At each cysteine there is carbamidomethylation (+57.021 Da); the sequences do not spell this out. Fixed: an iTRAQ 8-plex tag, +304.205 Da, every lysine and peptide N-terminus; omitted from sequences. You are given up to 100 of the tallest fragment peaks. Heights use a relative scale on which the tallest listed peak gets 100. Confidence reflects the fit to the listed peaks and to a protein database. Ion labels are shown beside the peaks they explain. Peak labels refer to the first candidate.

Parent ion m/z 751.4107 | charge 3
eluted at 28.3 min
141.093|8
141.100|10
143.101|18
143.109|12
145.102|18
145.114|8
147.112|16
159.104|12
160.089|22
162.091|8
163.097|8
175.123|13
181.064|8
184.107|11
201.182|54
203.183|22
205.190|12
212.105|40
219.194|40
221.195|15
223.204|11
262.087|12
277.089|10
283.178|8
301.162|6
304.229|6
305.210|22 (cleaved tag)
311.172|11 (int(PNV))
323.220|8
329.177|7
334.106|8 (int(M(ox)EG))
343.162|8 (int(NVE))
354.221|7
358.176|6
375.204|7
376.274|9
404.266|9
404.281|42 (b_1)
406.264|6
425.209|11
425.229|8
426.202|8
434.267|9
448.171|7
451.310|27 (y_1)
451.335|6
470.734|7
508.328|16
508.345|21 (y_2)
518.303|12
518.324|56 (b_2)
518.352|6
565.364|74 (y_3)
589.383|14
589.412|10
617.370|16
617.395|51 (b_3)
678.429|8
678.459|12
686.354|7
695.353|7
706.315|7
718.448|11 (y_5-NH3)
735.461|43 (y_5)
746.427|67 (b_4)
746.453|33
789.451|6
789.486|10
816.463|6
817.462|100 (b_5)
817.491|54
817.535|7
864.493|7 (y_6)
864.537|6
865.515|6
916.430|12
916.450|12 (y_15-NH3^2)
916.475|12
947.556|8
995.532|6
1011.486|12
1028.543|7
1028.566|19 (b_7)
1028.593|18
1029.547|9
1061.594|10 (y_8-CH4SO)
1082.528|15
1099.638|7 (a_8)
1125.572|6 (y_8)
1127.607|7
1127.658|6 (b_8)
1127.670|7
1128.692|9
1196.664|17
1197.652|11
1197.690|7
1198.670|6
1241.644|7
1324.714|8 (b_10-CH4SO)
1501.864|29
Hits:
1) VNVEAPNVNM(ox)EGLGGK (0.99)
Chemical formula: C82[13C]14H162N26[15N]2O31S | Explained intensity: 39% | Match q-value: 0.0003 | Residues the ladder does not order: P6-N7, N9-M10, G12-L13

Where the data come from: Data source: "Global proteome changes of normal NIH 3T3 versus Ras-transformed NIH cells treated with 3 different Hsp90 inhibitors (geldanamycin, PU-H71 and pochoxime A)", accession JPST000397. Biological source: Mus musculus. The sample: material: cultured fibroblast cells; time: 24 h treatment; medium: DMEM with 10% fetal bovine serum; mixed in run: normal NIH-3T3 and Ras-transformed NIH-3T3 cells treated with vehicle (DMSO), geldanamycin, PU-H71 or pochoxime A. The protease used was trypsin. The spectra were recorded on TripleTOF 5600.